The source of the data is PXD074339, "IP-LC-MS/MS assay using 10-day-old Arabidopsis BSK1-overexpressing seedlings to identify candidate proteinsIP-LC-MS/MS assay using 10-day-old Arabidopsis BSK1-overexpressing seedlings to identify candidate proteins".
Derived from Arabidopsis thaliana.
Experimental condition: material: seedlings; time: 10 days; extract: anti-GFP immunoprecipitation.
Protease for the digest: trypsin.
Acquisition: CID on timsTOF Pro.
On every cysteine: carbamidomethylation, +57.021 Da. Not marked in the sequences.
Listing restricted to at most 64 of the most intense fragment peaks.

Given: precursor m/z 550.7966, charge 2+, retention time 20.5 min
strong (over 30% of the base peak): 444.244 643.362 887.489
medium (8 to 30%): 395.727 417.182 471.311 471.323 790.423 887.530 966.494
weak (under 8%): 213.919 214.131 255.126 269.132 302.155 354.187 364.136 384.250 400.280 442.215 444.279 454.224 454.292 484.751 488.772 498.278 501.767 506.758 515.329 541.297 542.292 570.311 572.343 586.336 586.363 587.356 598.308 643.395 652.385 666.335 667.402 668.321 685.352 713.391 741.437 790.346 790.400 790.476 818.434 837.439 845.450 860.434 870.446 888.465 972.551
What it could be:
#1 VNPFGDAKPR - 99%
Molecular formula: C49H77N15O14
Calculated mass: 1099.5774 Da
Matched intensity: 55%
Bond coverage: 5 of 9
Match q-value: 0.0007
Neutral mass: 1099.579 Da
Stretches of unproven order: V1-N2, A7-R10
Annotated peaks: 302.155: int. PFG, 417.182: int. PFGD, 444.244: y8++, 471.311: y4, 542.292: parent-NH3++, 586.336: y5, 643.362: y6, 790.423: y7, 870.446: y8-NH3, 887.489: y8